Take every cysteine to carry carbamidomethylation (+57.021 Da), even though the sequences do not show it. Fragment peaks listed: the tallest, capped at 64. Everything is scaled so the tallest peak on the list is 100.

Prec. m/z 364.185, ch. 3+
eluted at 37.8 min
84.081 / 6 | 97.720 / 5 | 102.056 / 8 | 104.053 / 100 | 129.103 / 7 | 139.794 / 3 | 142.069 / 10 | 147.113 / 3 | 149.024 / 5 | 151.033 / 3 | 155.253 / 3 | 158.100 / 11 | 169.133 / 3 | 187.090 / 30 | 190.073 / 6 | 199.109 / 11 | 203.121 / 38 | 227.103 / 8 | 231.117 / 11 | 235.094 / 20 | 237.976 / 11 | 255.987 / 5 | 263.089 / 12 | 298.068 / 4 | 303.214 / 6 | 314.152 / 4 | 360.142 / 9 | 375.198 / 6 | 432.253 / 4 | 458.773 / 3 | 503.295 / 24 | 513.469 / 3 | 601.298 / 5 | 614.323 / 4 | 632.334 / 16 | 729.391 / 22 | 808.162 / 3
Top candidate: MMVPEAERK
Certainty: 99%
Mods: none | Monoisotopic mass: 1089.5311 Da | Protein match: Uncharacterized protein (CHLRE_07g322500v5, A8I7A8) | Residues: 222-230 | Protein's organism: Chlamydomonas reinhardtii | Precursor neutral mass: 1089.533 Da | Stretches of unproven order: none
Peak identities:
147.113: y1
303.214: y2
432.253: y3
503.295: y4
632.334: y5
729.391: y6
263.089: b2
129.103: y1-H2O
614.323: y5-H2O
235.094: a2
199.109: PE-CO internal
203.121: MV-CO internal
227.103: PE internal
231.117: MV internal
84.081: immonium K-NH3
102.056: immonium E
104.053: immonium M

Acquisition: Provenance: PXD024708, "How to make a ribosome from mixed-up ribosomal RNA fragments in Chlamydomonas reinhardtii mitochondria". This one is from Chlamydomonas reinhardtii. The enzyme used for digestion was trypsin. Instrument | Q Exactive.